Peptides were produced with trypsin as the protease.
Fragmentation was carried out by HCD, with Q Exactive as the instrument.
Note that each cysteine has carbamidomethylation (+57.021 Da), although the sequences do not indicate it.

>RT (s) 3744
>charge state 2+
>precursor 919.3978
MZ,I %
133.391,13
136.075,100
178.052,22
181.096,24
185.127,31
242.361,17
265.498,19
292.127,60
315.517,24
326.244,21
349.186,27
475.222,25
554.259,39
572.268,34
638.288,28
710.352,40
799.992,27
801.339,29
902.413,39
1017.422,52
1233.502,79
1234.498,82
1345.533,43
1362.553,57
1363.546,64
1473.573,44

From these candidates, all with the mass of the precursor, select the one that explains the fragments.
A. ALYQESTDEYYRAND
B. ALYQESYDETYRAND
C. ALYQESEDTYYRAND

Option C. Series b and y, matched ions: 7 for A, 6 for B and 9 for C.

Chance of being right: 0.99
Fragment ions: {"136.075": "Y immonium", "185.127": "b2", "292.127": "internal-YQ", "475.222": "y4", "638.288": "y5", "801.339": "y6", "902.413": "y7", "1017.422": "y8", "1233.502": "y10", "1234.498": "y10 isotope", "1345.533": "b11-H2O", "1362.553": "y11", "1363.546": "b11", "1473.573": "y12-NH3"}